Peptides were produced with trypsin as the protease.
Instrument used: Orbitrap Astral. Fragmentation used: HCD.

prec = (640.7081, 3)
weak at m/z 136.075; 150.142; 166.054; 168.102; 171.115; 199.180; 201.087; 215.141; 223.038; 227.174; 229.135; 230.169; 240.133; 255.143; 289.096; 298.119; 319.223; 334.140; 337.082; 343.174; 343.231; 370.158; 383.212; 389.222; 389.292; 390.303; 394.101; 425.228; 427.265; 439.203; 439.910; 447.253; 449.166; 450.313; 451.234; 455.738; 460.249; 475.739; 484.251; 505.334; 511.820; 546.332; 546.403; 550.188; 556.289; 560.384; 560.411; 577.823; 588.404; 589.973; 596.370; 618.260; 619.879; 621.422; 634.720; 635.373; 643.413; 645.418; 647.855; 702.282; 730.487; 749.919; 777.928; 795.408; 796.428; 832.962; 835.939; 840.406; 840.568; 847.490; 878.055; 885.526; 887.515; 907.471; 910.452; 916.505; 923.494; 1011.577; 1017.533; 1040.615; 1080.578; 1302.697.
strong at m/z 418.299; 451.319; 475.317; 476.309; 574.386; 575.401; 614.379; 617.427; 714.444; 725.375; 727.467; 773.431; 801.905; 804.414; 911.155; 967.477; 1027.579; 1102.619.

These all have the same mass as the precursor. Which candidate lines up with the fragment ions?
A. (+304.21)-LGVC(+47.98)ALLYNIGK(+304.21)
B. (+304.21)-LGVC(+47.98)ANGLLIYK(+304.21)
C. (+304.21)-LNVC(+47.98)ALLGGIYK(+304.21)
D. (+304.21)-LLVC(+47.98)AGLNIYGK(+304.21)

Option B: (+304.21)-LGVC(+47.98)ANGLLIYK(+304.21).

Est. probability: 90%
Matched peaks:
- Imm-Y, 136.075
- internal C(+47.98)AN, 337.082
- a1, 390.303
- internal C(+47.98)ANG, 394.101
- b1, 418.299
- y1, 451.319
- b2, 475.317
- a3, 546.403
- b3, 574.386
- y2-H2O, 596.370
- y2, 614.379
- b4, 725.375
- y3, 727.467
- b5, 796.428
- y4, 840.568
- b6, 910.452
- b7, 967.477
- b8, 1080.578